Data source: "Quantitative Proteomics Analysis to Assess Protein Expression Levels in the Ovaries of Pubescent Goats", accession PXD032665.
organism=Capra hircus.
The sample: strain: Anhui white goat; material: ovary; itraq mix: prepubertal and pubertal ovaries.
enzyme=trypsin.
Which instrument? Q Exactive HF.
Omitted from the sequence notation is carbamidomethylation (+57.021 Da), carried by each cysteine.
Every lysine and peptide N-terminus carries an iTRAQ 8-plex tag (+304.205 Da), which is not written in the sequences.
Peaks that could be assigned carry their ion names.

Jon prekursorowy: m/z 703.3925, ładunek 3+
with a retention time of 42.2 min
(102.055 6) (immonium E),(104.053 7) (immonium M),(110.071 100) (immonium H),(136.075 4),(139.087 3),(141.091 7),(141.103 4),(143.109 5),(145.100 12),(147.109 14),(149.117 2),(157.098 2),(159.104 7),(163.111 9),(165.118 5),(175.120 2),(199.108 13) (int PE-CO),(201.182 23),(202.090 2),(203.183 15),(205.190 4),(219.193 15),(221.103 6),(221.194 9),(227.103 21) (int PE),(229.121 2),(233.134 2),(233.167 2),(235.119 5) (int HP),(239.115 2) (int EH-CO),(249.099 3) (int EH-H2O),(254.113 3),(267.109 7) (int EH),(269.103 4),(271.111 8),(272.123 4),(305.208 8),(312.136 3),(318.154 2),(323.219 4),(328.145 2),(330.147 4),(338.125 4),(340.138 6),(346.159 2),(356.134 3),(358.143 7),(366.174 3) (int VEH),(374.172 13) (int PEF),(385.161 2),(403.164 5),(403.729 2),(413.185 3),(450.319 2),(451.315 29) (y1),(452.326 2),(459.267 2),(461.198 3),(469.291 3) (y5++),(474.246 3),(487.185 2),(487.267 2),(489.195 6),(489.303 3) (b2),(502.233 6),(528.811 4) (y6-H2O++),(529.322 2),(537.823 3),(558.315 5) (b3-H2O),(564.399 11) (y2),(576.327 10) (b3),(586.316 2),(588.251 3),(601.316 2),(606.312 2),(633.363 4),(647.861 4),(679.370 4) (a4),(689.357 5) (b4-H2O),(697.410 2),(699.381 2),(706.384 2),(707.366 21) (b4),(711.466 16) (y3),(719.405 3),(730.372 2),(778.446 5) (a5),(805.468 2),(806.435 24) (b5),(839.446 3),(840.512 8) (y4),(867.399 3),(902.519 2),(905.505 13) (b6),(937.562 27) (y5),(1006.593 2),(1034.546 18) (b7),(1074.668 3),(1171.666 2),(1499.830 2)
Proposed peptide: PSSMVVEHPEFLK (prob. 99%)
Mods: only the fixed ones; Chemical formula: C82[13C]14H154N22[15N]2O26S; Calculated monoisotopic mass: 2107.1597 Da; Intensity explained: 55%; Bond coverage: 11 of 12; Termini: one end was not made by the enzyme